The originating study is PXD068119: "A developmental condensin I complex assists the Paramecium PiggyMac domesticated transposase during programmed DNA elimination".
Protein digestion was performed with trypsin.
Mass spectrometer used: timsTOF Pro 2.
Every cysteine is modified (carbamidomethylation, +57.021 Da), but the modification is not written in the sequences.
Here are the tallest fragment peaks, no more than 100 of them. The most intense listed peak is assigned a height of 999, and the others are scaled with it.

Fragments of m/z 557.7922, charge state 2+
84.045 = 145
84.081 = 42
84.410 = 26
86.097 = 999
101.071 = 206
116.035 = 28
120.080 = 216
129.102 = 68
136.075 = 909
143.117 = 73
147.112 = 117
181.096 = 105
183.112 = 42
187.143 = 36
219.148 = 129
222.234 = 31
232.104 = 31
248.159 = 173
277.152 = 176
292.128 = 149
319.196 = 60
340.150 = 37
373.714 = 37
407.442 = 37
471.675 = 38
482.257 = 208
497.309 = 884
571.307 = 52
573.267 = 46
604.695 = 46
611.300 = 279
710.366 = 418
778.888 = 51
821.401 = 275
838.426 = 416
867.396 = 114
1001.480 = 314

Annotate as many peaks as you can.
[(147.112, "y1 +K"), (248.159, "y2 +T"), (319.196, "y3 +A"), (482.257, "y4 +Y"), (611.300, "y5 +E"), (710.366, "y6 +V"), (838.426, "y7 +Q"), (1001.480, "y8 +Y"), (277.152, "b2 +IY"), (129.102, "y1-H2O"), (821.401, "y7-NH3"), (292.128, "int. YQ"), (84.045, "imm. E-H2O"), (84.081, "imm. K-NH3"), (86.097, "imm. L/I"), (101.071, "imm. Q"), (136.075, "imm. Y")]

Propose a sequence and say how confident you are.
- IYQVEYATK 99%